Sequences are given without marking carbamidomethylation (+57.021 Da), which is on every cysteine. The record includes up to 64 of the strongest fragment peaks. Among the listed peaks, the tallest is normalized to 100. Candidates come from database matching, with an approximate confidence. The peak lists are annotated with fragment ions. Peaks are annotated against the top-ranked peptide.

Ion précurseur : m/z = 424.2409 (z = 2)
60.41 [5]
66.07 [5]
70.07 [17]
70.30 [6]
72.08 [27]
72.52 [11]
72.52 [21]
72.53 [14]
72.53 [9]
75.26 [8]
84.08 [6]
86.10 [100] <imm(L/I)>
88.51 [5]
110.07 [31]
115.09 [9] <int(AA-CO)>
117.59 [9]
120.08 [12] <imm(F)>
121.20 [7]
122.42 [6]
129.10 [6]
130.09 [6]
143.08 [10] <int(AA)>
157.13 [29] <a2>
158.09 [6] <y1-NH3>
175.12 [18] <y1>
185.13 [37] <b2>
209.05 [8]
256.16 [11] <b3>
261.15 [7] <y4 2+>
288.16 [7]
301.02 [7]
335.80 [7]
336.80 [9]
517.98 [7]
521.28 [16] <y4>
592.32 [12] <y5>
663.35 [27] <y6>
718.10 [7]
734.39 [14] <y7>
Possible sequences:
- LAAAFAQR, 0.99
Elemental formula: C38H62N12O10; Theoretical neutral mass: 846.4712 Da; Intensity explained: 55%; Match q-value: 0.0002; Protein match: DNA-binding protein Fis / transcriptional regulator, Fis family (NITMOv2_0458, A0A0K2G7P6); Position in protein: 510-517; Taxon: Nitrospira moscoviensis; Observed mass: 846.467 Da

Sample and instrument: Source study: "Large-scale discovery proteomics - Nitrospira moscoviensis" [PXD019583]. The sample material stems from Nitrospira moscoviensis. Soluble proteins: bead/sonication lysis, TCA precipitation, urea, DTT/IAM, trypsin, high pH RP fractionation (8 fractions). Membranes: French press, ultracentrifugation, DDM solubilisation, LysC/trypsin/chymotrypsin digests, Oasis HLB. Nano-LC DDA on Q Exactive Plus, duplicate injections. Sample conditions: run type: fraction series; strain: M-1; genome: NZ_CP011801.1; material: cells; medium: NOB mineral salts medium with nitrite; setting: membrane bioreactor, steady state; extract: soluble protein fraction, high pH reversed-phase fractionated; fraction: high pH fraction 5. Digestion: trypsin.